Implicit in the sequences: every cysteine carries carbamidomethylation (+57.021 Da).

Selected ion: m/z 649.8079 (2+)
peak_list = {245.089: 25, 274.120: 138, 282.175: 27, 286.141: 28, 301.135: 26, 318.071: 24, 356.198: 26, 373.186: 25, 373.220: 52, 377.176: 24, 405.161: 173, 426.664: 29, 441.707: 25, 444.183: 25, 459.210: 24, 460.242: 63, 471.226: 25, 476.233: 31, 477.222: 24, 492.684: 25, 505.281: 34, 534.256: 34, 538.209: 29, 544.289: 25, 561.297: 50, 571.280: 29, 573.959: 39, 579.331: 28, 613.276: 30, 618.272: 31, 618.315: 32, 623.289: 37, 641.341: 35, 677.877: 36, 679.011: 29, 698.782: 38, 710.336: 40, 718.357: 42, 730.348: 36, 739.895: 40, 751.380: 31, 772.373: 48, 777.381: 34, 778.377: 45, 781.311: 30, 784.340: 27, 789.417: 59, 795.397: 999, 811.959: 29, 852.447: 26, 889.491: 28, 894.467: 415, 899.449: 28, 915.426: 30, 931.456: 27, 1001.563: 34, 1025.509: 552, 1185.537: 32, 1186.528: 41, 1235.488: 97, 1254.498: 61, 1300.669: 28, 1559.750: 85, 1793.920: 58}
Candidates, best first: {"ICMVFSTSPTR": 0.90}
Mods: only the fixed ones
Chemical formula: C55H91N15O17S2
Mass error: -11.3 ppm
Matched intensity: 57%
Backbone bonds with an ion: 6 of 10
Order taken from the database: F5-S6, T7-S8, P9-R11
Peak assignments: 274.120 = b2, 286.141 = internal-TSP, 373.220 = y3, 405.161 = b3, 561.297 = y5, 777.381 = y7-H2O, 778.377 = y7-NH3, 795.397 = y7, 894.467 = y8, 1025.509 = y9, 1185.537 = y10

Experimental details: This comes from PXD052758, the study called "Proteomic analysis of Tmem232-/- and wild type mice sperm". Derived from Mus musculus. Sample conditions: material: sperm from caudal epididymis; time: 8 weeks old; multiplexed genotypes: Tmem232 knockout and wild type. Protein cleavage by trypsin. Spectrometer: timsTOF Pro. Fragment m/z values are singly charged equivalents where a charge could be assigned, and as recorded otherwise.